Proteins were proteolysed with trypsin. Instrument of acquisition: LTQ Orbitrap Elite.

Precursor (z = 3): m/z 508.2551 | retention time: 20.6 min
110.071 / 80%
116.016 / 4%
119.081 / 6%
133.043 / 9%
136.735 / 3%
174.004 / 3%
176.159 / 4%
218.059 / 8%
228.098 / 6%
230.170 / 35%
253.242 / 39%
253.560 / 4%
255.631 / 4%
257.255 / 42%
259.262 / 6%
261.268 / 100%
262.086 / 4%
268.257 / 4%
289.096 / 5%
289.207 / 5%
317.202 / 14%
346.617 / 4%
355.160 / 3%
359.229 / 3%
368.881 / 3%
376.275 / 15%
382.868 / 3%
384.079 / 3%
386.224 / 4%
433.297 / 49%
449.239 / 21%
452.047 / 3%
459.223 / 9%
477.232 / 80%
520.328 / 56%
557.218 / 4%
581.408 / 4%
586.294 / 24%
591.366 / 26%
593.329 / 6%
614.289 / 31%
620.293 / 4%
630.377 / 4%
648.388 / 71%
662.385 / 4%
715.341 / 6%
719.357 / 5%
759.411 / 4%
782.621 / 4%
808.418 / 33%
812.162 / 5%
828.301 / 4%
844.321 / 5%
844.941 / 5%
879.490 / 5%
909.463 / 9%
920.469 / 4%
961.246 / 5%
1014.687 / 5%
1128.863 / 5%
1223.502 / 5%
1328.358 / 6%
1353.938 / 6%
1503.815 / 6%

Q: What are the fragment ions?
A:
  110.071 immonium H
  133.043 immonium C(cam)
  218.059 internal-C[Carbamidomethyl]G
  230.170 tag ion
  262.086 internal-TC[Carbamidomethyl]
  289.096 internal-C[Carbamidomethyl]GA
  289.207 a1
  317.202 b1
  376.275 y1
  433.297 y2
  449.239 a2
  459.223 b2-H2O
  477.232 b2
  520.328 y3
  586.294 a3
  591.366 y4
  614.289 b3
  630.377 y5-H2O
  648.388 y5
  715.341 b4
  808.418 y6
  909.463 y7

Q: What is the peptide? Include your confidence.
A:
- [TMT6plex]-SC[Carbamidomethyl]HTC[Carbamidomethyl]GASGK[TMT6plex]: 0.99

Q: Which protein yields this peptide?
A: Uncharacterized protein (MGAL_10B032186, A0A8B6FS96), residues 144 to 153.

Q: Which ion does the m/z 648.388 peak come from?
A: The peak at m/z 648.388 is assigned to y5, which represents the last 5 residues (GASGK), charge 1+.

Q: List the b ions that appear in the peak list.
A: b1, b2, b3 and b4.

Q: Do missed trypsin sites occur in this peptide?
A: No site was missed.